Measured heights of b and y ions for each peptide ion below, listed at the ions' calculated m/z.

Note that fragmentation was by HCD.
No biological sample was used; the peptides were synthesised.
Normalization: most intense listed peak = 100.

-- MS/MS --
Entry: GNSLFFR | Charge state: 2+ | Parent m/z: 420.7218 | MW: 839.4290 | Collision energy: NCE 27
	469.2558|100 y3
	582.3398|55 y4
	322.1874|45 y2
	259.1037|33 b3
	175.1190|18 y1
	372.1878|5 b4
	172.0717|4 b2
	291.6736|2 y4(2+)

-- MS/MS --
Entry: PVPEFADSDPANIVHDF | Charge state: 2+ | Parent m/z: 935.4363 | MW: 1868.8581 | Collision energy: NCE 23
	886.9099|100 y16(2+)
	912.4574|97 y8
	197.1284|92 b2
	837.3757|83 y15(2+)
	418.1721|79 y3
	958.4153|58 b9
	852.8969|55 b16(2+)
	1673.7441|52 y15
	1114.5164|30 y10
	641.3293|27 b6
	517.2405|26 y4
	795.3834|25 b15(2+)
	423.2238|24 b4
	570.2922|23 b5
	1353.6321|23 b13
	1229.5433|21 y11
	1452.7006|19 b14
	756.3563|18 b7
	1447.6488|16 y13
	1027.4844|15 y9

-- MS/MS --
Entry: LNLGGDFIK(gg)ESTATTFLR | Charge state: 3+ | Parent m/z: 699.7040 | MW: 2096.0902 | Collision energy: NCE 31
	228.1343|100 b2
	1025.5262|54 y9
	896.4836|53 y8
	637.3668|43 y5
	708.4039|43 y6
	809.4516|31 y7
	878.9468|30 y15(2+)
	935.4889|30 y16(2+)
	1267.6641|27 y10
	634.3357|22 y10(2+)
	536.3191|17 y4
	821.9254|12 y13(2+)
	175.1190|10 y1
	435.2714|10 y3
	690.8777|10 y11(2+)
	341.2183|9 b3
	992.5104|9 y17(2+)
	850.4361|8 y14(2+)
	764.4119|7 y12(2+)
	1380.7482|5 y11
	288.2030|4 y2
	570.2882|4 b6
	717.3566|4 b7
	830.4407|4 b8
	398.2398|2 b4
	513.2667|2 y9(2+)

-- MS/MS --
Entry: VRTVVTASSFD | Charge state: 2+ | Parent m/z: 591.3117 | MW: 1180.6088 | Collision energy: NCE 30
	901.5101|100 b9
	281.1132|76 y2
	727.4461|39 b7
	814.4781|39 b8
	555.3613|33 b5
	656.4090|28 b6
	364.2267|17 b7(2+)
	134.0448|11 y1
	328.7081|8 b6(2+)
	368.1452|8 y3
	456.2929|8 b4
	455.1772|6 y4
	627.2620|4 y6
	1048.5786|4 b10
	407.7427|3 b8(2+)
	526.2144|3 y5
	256.1768|1 b2
	357.2245|1 b3

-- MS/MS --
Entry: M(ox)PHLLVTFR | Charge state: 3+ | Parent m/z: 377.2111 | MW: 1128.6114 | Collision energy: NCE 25
	423.2350|100 y3
	522.3035|49 y4
	608.3225|23 b5
	322.1874|22 y2
	495.2384|19 b4
	382.1544|10 b3
	175.1190|9 y1
	212.1212|9 y3(2+)
	491.7953|9 y8(2+)
	635.3875|8 y5
	261.6554|4 y4(2+)
	443.2689|4 y7(2+)
	748.4716|4 y6
	248.1228|3 b4(2+)
	304.6649|3 b5(2+)
	707.3909|2 b6

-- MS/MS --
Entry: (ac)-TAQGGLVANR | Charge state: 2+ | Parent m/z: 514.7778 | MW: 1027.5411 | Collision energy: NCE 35
	686.3944|100 y7
	360.1990|32 y3
	459.2674|30 y4
	629.3729|27 y6
	175.1190|18 y1
	814.4530|16 y8
	343.1612|10 b3
	457.2041|9 b5
	572.3515|9 y5
	400.1827|8 b4
	289.1619|7 y2
	669.3566|4 b7
	215.1026|2 b2
	885.4901|2 y9
	570.2882|1 b6